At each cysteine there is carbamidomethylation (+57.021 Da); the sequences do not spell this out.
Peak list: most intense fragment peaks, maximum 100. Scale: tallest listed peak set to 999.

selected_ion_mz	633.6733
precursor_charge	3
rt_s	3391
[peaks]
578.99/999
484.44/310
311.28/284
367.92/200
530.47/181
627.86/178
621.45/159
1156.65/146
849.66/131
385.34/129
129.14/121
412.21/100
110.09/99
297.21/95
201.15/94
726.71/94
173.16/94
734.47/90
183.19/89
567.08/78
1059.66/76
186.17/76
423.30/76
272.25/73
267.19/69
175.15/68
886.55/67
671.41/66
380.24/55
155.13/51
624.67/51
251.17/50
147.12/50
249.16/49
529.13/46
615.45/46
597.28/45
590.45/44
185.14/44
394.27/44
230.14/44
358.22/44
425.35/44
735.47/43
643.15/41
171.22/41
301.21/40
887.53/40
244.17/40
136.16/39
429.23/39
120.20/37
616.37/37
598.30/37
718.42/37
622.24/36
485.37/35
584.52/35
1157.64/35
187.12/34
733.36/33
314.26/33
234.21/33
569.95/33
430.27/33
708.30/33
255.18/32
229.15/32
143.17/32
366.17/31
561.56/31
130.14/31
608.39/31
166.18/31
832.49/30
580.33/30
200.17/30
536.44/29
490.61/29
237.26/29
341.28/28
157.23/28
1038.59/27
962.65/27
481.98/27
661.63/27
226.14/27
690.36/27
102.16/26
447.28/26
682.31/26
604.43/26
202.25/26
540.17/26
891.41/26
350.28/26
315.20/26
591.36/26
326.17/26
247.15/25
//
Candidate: EANDQGKPPLDIHVLPR
Confidence: almost certain, 99%
PTMs: none; Chemical formula: C83H135N25O26; Monoisotopic mass: 1898.0010 Da; Intensity explained: 57%; Bond coverage: 11 of 16; Precursor neutral mass: 1897.998 Da
Interpreted peaks: [(578.99, "y10(2+)"), (484.44, "y4"), (311.28, "y5(2+)"), (367.92, "y6(2+)"), (530.47, "y9(2+)"), (627.86, "p-H2O(3+)"), (621.45, "y5"), (1156.65, "y10"), (849.66, "y7"), (385.34, "y3"), (110.09, "imm(H)"), (297.21, "b3-H2O"), (201.15, "b2"), (726.71, "y13-H2O(2+)"), (173.16, "a2"), (734.47, "y6"), (183.19, "b2-H2O"), (1059.66, "y9"), (272.25, "y2"), (175.15, "y1"), (597.28, "b6-H2O"), (485.37, "y4+i"), (1157.64, "y10+i"), (255.18, "y2-NH3"), (832.49, "y7-NH3"), (962.65, "y8"), (481.98, "y8(2+)"), (102.16, "a1"), (604.43, "y5-NH3")]

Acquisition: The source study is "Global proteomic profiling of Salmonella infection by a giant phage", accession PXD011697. Derived from Salmonella phage SPN3US. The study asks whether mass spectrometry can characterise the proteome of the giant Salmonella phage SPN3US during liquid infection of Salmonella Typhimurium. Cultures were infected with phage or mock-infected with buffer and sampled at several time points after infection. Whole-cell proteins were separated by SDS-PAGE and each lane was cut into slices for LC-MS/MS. Sample details: material: cells; medium: M9CA medium with glucose. The protein sample was treated with trypsin for digestion. Data acquired on Orbitrap Fusion Lumos. Fragment tolerance: 0.5 m/z.